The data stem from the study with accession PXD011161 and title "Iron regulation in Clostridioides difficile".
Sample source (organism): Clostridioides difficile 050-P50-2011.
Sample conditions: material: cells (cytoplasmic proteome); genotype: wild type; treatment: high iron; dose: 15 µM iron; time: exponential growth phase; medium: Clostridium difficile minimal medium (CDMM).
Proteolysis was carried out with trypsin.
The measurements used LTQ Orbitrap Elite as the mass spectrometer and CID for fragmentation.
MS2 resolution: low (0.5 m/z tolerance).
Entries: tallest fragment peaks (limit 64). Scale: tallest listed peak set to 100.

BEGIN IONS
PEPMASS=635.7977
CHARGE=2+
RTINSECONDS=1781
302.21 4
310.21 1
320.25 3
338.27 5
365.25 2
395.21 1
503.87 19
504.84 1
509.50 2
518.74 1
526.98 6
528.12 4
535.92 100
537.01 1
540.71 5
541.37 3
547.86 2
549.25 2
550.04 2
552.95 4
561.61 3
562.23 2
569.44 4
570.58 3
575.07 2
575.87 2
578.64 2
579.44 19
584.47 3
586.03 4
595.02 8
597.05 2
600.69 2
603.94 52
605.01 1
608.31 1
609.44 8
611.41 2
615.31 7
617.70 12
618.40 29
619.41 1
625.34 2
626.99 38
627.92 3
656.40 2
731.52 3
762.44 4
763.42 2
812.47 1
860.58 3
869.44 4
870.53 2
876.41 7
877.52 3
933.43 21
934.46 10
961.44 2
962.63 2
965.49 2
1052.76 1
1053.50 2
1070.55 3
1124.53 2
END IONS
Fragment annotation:
m/z 365.25: y3
m/z 615.31: y5
m/z 762.44: y6
m/z 876.41: y7
m/z 933.43: y8
m/z 1070.55: y9
m/z 535.92: y9++
m/z 579.44: y10++
m/z 338.27: b3
m/z 656.40: b6
m/z 1124.53: b10
m/z 320.25: b3-H2O
m/z 626.99: p-H2O++
m/z 763.42: y6 M+1
m/z 877.52: y7 M+1
m/z 934.46: y8 M+1
Candidates, best first:
1. LSHGNFSYM(ox)AK, near certain, 99%
Modified residues: oxidation on M9
Formula: C56H83N15O17S
Precursor error: -0.3 ppm
Explained intensity: 49%